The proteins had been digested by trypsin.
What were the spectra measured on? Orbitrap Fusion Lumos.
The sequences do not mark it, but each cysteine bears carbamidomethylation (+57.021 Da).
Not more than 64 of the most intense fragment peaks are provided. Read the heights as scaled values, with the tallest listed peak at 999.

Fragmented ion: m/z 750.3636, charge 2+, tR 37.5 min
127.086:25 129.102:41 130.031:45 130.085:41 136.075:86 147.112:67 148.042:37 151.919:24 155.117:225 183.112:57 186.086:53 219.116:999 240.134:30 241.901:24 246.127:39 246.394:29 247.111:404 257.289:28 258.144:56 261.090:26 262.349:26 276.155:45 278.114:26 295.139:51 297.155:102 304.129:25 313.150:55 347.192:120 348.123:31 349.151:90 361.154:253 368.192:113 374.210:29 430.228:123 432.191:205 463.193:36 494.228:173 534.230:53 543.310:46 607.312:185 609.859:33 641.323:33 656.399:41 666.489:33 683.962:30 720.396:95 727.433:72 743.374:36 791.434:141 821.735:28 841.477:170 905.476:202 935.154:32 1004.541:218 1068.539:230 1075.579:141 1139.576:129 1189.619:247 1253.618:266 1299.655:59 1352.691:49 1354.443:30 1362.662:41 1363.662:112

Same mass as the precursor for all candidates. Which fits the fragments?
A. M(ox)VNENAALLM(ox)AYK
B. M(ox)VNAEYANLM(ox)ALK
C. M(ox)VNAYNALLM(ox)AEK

Candidate C. A count of matched b and y ions gives 7 for A, 8 for B and 15 for C.

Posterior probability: 99%
Fragment ions: 147.112 -> y1; 276.155 -> y2; 347.192 -> y3; 494.228 -> y4; 607.312 -> y5; 720.396 -> y6; 791.434 -> y7; 905.476 -> y8; 1068.539 -> y9; 1139.576 -> y10; 1253.618 -> y11; 1352.691 -> y12; 247.111 -> b2; 361.154 -> b3; 432.191 -> b4; 129.102 -> y1-18; 130.085 -> y1-17; 258.144 -> y2-18; 430.228 -> y4-64; 543.310 -> y5-64; 656.399 -> y6-64; 727.433 -> y7-64; 841.477 -> y8-64; 1004.541 -> y9-64; 1075.579 -> y10-64; 1189.619 -> y11-64; 183.112 -> b2-64; 297.155 -> b3-64; 368.192 -> b4-64; 219.116 -> a2; 186.086 -> NA internal; 278.114 -> YN internal; 348.123 -> M(ox)AE internal; 349.151 -> NAY internal; 374.210 -> LLM(ox) internal; 463.193 -> NAYN internal; 136.075 -> Imm-Y